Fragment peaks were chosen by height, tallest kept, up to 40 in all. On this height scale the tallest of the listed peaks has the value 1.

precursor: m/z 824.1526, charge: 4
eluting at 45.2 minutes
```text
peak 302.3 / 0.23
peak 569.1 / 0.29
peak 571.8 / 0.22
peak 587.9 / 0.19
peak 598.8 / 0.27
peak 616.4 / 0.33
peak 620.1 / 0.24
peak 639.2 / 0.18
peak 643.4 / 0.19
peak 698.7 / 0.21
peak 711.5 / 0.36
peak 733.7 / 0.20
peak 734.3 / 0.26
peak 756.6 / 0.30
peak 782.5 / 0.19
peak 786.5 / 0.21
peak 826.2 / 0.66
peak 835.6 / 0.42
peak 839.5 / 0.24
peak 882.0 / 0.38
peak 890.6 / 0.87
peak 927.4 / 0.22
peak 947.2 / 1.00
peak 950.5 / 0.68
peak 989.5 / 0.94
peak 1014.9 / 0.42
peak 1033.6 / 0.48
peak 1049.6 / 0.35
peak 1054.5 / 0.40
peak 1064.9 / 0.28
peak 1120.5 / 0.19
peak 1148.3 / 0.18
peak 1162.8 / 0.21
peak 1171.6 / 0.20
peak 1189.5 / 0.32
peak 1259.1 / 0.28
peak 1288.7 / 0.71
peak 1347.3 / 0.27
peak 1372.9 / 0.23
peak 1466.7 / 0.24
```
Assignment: DTESEAKEVLEGIIENATDEAVDAFKDQVK
Estimated confidence: 0.90
Molecular formula: C140H225N35O56
Explained intensity: 45%
Bond coverage: 11 of 29
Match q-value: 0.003
Precursor neutral mass: 3292.581 Da
Peak annotations:
- 947.2: y17(2+)
- 989.5: b9
- 890.6: y16(2+)
- 1288.7: b12
- 950.5: y8
- 826.2: y15(2+)
- 835.6: y7
- 1049.6: y9
- 616.4: b11(2+)
- 733.7: y13(2+)
- 1120.5: y10

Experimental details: Experimental condition: run type: fraction series; organism: Candidatus Nanohaloarchaeum antarcticus with Halorubrum lacusprofundi (enrichment co-culture); material: cells (whole cell protein extract); extract: SDS-PAGE gel slice, in-gel trypsin digest; fraction: gel slice below 52 kDa. The enzyme used for digestion was trypsin. The instrument used was Orbitrap Fusion Lumos. MS2 resolution: low (0.5 m/z tolerance).